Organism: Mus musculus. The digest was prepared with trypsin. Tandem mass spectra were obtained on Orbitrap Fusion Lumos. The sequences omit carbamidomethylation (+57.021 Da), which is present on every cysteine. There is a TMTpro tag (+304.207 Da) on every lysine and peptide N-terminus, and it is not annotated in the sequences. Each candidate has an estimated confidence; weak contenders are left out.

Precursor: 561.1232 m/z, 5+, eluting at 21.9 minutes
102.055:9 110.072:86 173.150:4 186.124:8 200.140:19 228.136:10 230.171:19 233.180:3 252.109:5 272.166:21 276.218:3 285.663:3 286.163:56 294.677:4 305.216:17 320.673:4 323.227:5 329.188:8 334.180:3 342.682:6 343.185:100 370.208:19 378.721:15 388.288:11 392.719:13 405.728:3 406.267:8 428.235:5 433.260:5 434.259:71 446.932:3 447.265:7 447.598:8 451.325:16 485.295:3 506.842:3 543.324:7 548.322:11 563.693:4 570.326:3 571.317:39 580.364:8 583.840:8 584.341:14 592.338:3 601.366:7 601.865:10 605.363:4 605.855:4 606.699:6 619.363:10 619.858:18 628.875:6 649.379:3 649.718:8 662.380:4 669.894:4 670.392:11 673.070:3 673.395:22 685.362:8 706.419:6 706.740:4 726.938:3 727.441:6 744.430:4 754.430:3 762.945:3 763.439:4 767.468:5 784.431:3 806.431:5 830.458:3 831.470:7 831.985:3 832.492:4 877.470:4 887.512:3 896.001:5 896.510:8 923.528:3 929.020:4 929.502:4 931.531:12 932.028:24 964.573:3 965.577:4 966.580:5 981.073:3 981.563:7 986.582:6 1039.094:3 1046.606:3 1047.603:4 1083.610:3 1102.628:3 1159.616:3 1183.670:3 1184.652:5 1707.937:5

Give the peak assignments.
451.325 is y1 | 580.364 is y2 | 506.842 is y3++ | 628.875 is y5++ | 563.693 is y6+++ | 606.699 is y7+++ | 649.718 is y8+++ | 673.395 is y9+++ | 706.419 is y10+++ | 744.430 is y11+++ | 434.259 is b1 | 571.317 is b2 | 286.163 is b2++ | 685.362 is b3 | 343.185 is b3++ | 784.431 is b4 | 392.719 is b4++ | 428.235 is b5++ | 619.858 is y5-H2O++ | 334.180 is b3-H2O++ | 1102.628 is b11-H2O++ | 406.267 is a1 | 543.324 is a2 | 252.109 is HN internal | 806.431 is EEKD internal | 102.055 is Imm-E | 110.072 is Imm-H | 305.216 is cleaved tag

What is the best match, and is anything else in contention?
EHNVAEEKDEKEK, probability 0.99

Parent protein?
Syntaxin-binding protein 5 (Stxbp5, Q8K400), residues 881 to 893.

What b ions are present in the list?
b1, b2, b3, b4 and b5.